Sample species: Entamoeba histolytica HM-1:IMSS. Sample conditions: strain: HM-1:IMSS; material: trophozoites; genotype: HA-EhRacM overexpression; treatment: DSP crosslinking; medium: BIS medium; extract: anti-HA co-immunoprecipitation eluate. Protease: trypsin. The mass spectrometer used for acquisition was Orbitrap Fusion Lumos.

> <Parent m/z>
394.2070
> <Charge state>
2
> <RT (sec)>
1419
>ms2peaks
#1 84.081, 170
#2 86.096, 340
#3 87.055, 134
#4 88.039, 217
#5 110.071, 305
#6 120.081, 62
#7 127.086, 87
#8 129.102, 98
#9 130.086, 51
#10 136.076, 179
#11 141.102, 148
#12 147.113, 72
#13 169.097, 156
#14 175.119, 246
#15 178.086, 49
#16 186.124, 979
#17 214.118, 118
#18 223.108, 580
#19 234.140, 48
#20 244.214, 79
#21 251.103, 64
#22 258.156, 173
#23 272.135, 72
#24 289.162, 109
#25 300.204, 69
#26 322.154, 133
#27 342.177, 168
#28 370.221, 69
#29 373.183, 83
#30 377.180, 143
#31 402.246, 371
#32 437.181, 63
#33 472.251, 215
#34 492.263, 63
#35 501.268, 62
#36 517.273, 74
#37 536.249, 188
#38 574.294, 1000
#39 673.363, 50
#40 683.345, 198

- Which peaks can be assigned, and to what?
  86.096 (imm. L/I); 87.055 (a1); 88.039 (imm. D); 175.119 (y1); 186.124 (a2); 214.118 (b2); 272.135 (y2-NH3); 289.162 (y2); 402.246 (y3); 517.273 (y4); 574.294 (y5); 673.363 (y6)

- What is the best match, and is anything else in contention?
  NVGDINR - secure

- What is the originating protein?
  Malate dehydrogenase, putative (EHI_165350, C4M213), residues 303 to 309 (other genes whose proteins hold it: 1).

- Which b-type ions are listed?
  b2.